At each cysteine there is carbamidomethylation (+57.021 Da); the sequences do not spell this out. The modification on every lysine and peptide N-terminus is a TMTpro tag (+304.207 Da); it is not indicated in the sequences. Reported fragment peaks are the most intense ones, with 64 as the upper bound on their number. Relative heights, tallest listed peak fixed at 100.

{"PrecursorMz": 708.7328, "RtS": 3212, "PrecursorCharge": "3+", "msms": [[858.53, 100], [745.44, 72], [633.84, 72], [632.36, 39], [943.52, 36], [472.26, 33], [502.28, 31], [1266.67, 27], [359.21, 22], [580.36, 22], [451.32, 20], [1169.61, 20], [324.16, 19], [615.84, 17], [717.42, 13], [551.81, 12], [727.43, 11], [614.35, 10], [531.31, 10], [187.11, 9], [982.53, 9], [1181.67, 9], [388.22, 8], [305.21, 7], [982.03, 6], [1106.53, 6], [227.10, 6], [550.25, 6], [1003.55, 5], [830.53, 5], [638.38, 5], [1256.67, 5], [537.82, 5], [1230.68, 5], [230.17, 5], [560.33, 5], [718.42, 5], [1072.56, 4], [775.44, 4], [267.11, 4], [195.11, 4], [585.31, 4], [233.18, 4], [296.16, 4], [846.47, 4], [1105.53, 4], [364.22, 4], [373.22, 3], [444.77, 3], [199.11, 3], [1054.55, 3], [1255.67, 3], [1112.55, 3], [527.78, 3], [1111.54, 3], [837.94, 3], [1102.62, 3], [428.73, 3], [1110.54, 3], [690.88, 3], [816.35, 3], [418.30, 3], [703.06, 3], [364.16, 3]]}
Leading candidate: PETILPPEPEHEK, 99%
Modified residues: only the fixed ones; Molecular formula: C84[13C]14H156N18[15N]4O29; Mass error: +0.3 ppm; Share of listed intensity explained: 76%; Protein's organism: Mus musculus
Fragment matches: {"int(PP)": 195.11, "int(PE-CO)": 199.11, "int(PE)": 227.10, "int(EH)": 267.11, "tag ion": 305.21, "int(PPE)": 324.16, "y3++": 359.21, "int(PEH)": 364.16, "y1": 451.32, "y5++": 472.26, "y6-H2O++": 527.78, "b2": 531.31, "int(PPEPE)": 550.25, "y2": 580.36, "y7++": 585.31, "b3-H2O": 614.35, "b3": 632.36, "y8++": 633.84, "precursor-NH3+++": 703.06, "y3": 717.42, "b4-H2O": 727.43, "b4": 745.44, "a5": 830.53, "y4": 846.47, "b5": 858.53, "y5": 943.52, "y6-H2O": 1054.55, "y6": 1072.56, "y7": 1169.61, "b8": 1181.67, "y8": 1266.67}

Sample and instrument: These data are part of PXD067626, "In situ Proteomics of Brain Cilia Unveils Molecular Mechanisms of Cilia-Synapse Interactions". This sample is of Mus musculus origin. Conditions of this sample: extract: streptavidin-enriched biotinylated proteins; fraction: fraction 4. The enzyme used for digestion was trypsin. The peptide ions were fragmented by HCD.